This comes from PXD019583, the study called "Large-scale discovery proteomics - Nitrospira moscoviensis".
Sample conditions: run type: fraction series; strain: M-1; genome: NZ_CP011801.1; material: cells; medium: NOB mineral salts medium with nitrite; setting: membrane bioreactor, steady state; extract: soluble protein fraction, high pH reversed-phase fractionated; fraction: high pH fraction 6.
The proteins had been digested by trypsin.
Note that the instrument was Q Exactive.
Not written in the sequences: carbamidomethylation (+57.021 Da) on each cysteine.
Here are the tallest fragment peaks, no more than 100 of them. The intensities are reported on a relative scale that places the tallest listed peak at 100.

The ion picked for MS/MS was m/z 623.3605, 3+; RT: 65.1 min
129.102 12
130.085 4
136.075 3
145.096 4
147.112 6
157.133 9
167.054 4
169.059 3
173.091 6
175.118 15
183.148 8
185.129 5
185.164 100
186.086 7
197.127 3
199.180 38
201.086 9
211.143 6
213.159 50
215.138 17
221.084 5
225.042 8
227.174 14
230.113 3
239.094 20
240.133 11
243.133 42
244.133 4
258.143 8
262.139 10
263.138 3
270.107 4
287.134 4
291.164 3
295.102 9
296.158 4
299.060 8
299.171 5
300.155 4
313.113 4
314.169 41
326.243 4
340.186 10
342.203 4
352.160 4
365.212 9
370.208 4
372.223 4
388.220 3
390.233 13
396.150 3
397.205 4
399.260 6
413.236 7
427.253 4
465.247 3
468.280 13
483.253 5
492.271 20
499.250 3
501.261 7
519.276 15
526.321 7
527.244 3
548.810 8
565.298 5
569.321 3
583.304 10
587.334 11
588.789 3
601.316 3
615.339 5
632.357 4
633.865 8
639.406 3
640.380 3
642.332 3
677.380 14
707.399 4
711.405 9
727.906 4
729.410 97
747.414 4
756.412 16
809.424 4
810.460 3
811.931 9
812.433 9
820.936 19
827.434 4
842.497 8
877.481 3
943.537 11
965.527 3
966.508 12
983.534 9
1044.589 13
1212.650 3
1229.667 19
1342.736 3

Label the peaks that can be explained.
129.102 → y1-H2O
130.085 → y1-NH3
147.112 → y1
157.133 → internal AI-CO
173.091 → internal EA-CO
183.148 → internal IP-CO
185.129 → internal AI
185.164 → a2
186.086 → internal GQ
197.127 → internal TI-H2O
201.086 → internal EA
211.143 → internal IP
213.159 → b2
215.138 → internal TI
230.113 → internal QT
240.133 → internal EK-H2O
243.133 → internal LE
258.143 → internal EK
262.139 → y2
287.134 → internal GQT
296.158 → internal LEA-H2O
299.171 → internal IGQ
314.169 → internal LEA
326.243 → b3
340.186 → internal PIE
342.203 → internal VLE
365.212 → y6++
370.208 → internal AIGQ
372.223 → y3-H2O
390.233 → y3
413.236 → y7-NH3++
427.253 → internal LEAI
468.280 → internal PIEK
501.261 → y4-H2O
519.276 → y4
526.321 → b5
583.304 → internal PIEKD
615.339 → y11++
632.357 → y5
639.406 → b6
707.399 → y13++
711.405 → y6-H2O
729.410 → y6
842.497 → y7
943.537 → y8
1044.589 → y9
1212.650 → y11-NH3
1229.667 → y11

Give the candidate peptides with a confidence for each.
IVLEAIGQTTIPIEKDK
Reliability: confident, 99%
Other candidates: none in contention

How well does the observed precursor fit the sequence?
The calculated m/z comes out at 623.3628, for an error of -3.7 ppm.

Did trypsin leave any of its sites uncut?
1 altogether: after K15.

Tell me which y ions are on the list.
y1, y2, y3, y4, y5, y6, y7, y8, y9, y11 and y13.

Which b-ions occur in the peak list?
b2, b3, b5 and b6.